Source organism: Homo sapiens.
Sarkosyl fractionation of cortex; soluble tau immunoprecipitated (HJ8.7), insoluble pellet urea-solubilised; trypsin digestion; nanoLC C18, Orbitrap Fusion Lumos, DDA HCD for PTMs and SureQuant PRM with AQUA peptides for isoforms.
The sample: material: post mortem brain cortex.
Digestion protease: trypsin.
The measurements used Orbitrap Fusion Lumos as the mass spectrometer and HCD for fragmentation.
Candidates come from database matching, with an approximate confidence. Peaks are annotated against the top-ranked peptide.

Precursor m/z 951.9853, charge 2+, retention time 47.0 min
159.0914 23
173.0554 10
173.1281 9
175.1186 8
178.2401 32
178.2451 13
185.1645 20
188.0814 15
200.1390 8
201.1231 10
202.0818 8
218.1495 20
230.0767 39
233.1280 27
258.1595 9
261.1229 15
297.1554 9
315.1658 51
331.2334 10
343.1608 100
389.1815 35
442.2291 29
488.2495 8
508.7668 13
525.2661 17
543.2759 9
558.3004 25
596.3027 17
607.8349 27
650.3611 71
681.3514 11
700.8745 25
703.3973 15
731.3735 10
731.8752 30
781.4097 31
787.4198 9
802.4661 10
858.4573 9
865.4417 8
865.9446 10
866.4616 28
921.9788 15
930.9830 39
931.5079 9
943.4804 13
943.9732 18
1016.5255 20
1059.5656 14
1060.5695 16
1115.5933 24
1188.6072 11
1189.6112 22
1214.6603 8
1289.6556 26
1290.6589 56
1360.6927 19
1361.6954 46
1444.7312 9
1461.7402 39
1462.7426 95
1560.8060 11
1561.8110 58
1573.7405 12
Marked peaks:
ion	m/z
y(2)	218.1495
y(3)	331.2334
y(6)	703.3973
y(7)	802.4661
y(8)	931.5079
y(9)	1059.5656
y(10)	1188.6072
y(11)	1289.6556
y(12)	1360.6927
y(13)	1461.7402
y(13)^2+	731.3735
y(14)	1560.8060
b(1)	173.0554
b(2)	230.0767
b(3)	343.1608
b(4)	442.2291
b(5)	543.2759
y(2)-18	200.1390
y(2)-17	201.1231
b(5)-18	525.2661
b(6)-18	596.3027
a(2)	202.0818
a(3)	315.1658
y(9) M+1	1060.5695
Best candidate: [+43.0058]-EGIVTATEQEVKEDIAK
Match probability: 0.90
Chemical formula: C80H135N21O32 | Error: -1.1 ppm | Matched intensity: 35% | Backbone bonds with an ion: 13 of 16 | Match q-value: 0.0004 | Taxon: Homo sapiens | Stretches of unproven order: K12-D14, A16-K17